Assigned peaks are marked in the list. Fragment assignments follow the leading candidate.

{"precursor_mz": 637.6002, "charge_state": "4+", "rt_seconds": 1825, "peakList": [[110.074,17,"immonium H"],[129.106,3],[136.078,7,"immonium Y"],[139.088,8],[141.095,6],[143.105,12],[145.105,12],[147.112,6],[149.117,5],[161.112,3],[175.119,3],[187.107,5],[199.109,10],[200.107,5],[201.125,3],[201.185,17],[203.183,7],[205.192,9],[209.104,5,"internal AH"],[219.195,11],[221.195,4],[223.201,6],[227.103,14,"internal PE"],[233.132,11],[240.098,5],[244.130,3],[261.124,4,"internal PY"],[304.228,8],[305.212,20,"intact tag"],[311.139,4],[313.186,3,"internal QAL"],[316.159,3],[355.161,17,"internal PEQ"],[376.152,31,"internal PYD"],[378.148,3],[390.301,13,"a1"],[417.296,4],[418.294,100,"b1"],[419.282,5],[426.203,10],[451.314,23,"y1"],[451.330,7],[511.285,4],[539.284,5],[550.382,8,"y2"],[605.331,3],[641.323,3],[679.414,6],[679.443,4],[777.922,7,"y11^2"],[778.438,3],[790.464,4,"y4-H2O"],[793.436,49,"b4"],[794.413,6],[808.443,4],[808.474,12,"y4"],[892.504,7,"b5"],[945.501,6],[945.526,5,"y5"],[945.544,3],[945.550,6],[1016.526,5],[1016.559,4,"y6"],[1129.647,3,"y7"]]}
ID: [+304.2054]-LPYDVTPEQALAHEEVK[+304.2054], very high
Modified residues: an iTRAQ 8-plex tag on the N-terminus and an iTRAQ 8-plex tag on K17
Theoretical neutral mass: 2546.3842 Da
Explained intensity: 58%
Protein: IQ motif containing GTPase activating protein 1 (IQGAP1, A0ABI7Y4J9)
Taxon: Felis catus
Residues whose order the peaks leave open: P2-D4, P7-A10

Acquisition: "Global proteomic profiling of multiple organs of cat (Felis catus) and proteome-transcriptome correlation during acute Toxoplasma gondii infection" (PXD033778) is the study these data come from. Species: Felis catus. Sample conditions: time: 7 days post-infection. Protease for the digest: trypsin. What were the spectra measured on? TripleTOF 5600.